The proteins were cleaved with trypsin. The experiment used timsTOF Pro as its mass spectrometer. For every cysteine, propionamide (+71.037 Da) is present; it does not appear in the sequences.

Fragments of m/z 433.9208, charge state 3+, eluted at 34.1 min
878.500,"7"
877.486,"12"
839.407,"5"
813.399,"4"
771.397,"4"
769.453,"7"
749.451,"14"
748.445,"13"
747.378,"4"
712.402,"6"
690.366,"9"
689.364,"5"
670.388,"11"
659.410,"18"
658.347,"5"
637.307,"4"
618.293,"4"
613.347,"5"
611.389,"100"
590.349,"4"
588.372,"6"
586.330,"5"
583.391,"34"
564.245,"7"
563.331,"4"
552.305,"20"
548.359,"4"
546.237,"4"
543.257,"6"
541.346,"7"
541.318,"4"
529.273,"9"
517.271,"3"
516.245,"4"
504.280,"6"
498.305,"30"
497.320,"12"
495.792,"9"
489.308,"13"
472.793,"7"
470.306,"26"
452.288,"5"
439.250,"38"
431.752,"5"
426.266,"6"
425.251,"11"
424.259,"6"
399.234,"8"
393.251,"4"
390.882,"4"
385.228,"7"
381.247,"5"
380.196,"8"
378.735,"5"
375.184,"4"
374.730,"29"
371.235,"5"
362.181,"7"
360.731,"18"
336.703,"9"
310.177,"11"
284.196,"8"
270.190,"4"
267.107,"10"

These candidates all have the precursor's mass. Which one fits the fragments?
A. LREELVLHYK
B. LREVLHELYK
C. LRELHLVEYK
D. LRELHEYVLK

Answer B: LREVLHELYK.

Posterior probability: 99%
Peak labels: internal HE at 267.107, b2 at 270.190, y2 at 310.177, internal LHE-H2O at 362.181, b6++ at 374.730, internal LHE at 380.196, b3 at 399.234, b7++ at 439.250, a4 at 470.306, b8++ at 495.792, b4 at 498.305, internal HELY at 543.257, y4 at 552.305, a5 at 583.391, b5 at 611.389, y5 at 689.364, b6 at 748.445, b7 at 877.486